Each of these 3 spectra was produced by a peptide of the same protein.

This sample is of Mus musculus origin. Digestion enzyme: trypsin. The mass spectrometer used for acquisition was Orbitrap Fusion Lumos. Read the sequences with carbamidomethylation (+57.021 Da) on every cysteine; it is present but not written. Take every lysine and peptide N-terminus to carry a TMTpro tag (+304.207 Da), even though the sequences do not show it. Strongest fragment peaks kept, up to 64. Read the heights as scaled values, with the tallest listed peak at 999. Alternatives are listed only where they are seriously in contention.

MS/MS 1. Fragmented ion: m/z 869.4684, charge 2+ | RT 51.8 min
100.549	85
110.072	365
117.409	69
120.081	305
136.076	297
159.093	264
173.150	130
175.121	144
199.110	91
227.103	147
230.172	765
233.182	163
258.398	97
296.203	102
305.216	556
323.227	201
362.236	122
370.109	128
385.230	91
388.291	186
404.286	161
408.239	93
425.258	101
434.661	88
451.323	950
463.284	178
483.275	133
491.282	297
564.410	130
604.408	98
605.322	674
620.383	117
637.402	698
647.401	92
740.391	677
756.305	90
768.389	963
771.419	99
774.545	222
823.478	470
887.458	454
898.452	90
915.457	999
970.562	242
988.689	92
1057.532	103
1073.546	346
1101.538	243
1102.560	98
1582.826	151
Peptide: GENYFWWK - almost certain, 99%
Peak annotations: {"y1+": 451.323, "y2+": 637.402, "y3+": 823.478, "y4+": 970.562, "b1+": 362.236, "b2+": 491.282, "b3+": 605.322, "b4+": 768.389, "b5+": 915.457, "b6+": 1101.538, "y2-NH3+": 620.383, "a2+": 463.284, "a4+": 740.391, "a5+": 887.458, "a6+": 1073.546, "imm(F)": 120.081, "imm(Y)": 136.076, "imm(W)": 159.093, "tag ion": 305.216}

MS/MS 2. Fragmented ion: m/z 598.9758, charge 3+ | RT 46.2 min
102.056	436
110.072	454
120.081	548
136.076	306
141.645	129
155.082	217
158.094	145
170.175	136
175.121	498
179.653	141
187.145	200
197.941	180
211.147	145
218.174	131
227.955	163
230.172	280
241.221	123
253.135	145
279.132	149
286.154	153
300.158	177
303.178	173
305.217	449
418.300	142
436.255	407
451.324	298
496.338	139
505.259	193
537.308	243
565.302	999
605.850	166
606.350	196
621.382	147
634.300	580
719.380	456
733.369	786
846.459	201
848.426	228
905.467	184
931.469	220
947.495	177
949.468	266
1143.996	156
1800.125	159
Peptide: MEPGETIVEAMQR - almost certain, 99%
Peak annotations: {"y1+": 175.121, "y2+": 303.178, "y4+": 505.259, "y4++": 253.135, "y5+": 634.300, "y6+": 733.369, "y7+": 846.459, "y8+": 947.495, "b1+": 436.255, "b2+": 565.302, "b4+": 719.380, "b5+": 848.426, "b6+": 949.468, "y1-NH3+": 158.094, "y2-NH3+": 286.154, "b6-H2O+": 931.469, "a2+": 537.308, "int PG": 155.082, "int VEA": 300.158, "imm(E)": 102.056, "tag ion": 305.217}

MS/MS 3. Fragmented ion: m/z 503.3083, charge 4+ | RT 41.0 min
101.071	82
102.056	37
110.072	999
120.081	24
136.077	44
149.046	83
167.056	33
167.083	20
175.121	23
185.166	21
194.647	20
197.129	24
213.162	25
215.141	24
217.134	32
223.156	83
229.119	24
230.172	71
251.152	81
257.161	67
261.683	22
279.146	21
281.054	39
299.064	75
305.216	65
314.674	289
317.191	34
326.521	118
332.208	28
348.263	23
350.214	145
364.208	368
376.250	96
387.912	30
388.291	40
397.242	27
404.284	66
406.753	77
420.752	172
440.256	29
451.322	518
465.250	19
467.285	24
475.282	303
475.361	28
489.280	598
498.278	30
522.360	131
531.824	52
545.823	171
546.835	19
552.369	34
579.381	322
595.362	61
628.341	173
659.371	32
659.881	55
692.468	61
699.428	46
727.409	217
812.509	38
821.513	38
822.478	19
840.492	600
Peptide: AHDVLHLVELGAK - almost certain, 99%
Peak annotations: {"y1+": 451.322, "y2+": 522.360, "y2++": 261.683, "y3+": 579.381, "y4+": 692.468, "y5+": 821.513, "b1+": 376.250, "b2++": 257.161, "b3+": 628.341, "b3++": 314.674, "b4+": 727.409, "b4++": 364.208, "b5+": 840.492, "b5++": 420.752, "b6++": 489.280, "b6+++": 326.521, "b7++": 545.823, "b8++": 595.362, "b8+++": 397.242, "b9++": 659.881, "b9+++": 440.256, "b5-H2O+": 822.478, "a1+": 348.263, "int VL-CO": 185.166, "int VL": 213.162, "int LH-CO": 223.156, "int VE": 229.119, "int LH": 251.152, "int HDVL": 465.250, "imm(E)": 102.056, "imm(H)": 110.072, "tag ion": 305.216}

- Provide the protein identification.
  8-oxo-dGDP phosphatase NUDT18 (Nudt18, Q3U2V3).

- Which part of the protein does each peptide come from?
  MEPGETIVEAMQR (78-90), AHDVLHLVELGAK (156-168), GENYFWWK (292-299).

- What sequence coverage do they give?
  They cover 11% of the protein, 34 of its 323 residues.